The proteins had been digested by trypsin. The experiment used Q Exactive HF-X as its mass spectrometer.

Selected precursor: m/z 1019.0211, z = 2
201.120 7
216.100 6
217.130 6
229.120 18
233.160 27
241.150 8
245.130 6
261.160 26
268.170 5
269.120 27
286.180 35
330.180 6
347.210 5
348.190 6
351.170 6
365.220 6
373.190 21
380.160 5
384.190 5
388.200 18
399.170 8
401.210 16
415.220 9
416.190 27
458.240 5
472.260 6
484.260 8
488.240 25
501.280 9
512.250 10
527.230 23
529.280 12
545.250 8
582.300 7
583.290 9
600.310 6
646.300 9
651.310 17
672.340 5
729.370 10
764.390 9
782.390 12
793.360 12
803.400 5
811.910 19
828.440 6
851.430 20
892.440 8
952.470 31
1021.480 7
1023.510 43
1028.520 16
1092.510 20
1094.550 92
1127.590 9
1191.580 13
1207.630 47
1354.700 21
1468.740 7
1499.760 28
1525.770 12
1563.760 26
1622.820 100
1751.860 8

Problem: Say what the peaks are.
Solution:
internal-VE: 229.120
internal-FI: 261.160
b3-18: 268.170
b3: 286.180
y3-17: 384.190
y3: 401.210
b4: 415.220
internal-PGNF: 416.190
y4: 488.240
y9^2: 512.250
internal-PGNFI: 529.280
internal-PGNFIA: 600.310
y5: 651.310
y6: 764.390
y15-17^2: 803.400
y15^2: 811.910
y7: 851.430
y8: 952.470
y9: 1023.510
y10: 1094.550
y11: 1207.630
y12: 1354.700
y13: 1468.740
y14: 1525.770
y15: 1622.820
y16: 1751.860

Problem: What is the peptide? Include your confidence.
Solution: SVVEPGNFIAATSLYSPER - confident, 99%